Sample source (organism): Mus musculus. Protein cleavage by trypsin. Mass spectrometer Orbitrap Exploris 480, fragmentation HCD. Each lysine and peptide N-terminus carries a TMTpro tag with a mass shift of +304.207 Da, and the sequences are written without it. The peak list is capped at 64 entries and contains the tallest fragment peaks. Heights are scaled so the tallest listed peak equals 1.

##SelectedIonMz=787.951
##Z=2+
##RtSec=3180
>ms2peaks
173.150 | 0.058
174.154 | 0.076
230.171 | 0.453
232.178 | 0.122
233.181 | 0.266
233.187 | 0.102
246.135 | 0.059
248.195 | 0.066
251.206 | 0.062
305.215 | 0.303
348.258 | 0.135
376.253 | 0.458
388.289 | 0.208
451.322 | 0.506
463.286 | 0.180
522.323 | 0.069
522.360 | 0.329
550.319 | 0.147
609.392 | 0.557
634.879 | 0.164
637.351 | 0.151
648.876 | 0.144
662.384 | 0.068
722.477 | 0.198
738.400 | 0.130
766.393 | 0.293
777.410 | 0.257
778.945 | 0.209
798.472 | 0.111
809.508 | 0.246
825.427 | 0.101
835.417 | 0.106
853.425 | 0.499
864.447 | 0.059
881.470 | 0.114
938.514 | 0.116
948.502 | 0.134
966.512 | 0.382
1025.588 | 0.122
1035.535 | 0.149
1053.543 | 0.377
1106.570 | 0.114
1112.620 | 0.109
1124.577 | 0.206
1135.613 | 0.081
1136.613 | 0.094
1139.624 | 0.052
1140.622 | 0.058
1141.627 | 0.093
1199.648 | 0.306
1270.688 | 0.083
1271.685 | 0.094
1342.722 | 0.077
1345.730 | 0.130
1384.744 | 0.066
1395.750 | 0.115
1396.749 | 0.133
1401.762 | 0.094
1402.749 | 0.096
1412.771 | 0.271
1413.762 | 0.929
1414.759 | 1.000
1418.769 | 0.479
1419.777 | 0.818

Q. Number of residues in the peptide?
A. Its length is 10 residues.

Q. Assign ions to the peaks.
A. 305.215 (intact tag); 348.258 (a1); 376.253 (b1); 451.322 (y1); 463.286 (b2); 522.323 (a3); 522.360 (y2); 550.319 (b3); 609.392 (y3); 637.351 (b4); 722.477 (y4); 738.400 (a5); 766.393 (b5); 778.945 (precursor-H2O²⁺); 809.508 (y5); 825.427 (a6); 835.417 (b6-H2O); 853.425 (b6); 938.514 (a7); 948.502 (b7-H2O); 966.512 (b7); 1025.588 (y7); 1035.535 (b8-H2O); 1053.543 (b8); 1106.570 (b9-H2O); 1112.620 (y8); 1124.577 (b9); 1199.648 (y9)

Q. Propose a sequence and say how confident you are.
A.
* ASSSESLSAK (almost certain)

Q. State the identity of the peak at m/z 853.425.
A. m/z 853.425, ion b6, the first 6 residues (ASSSES), charge 1+.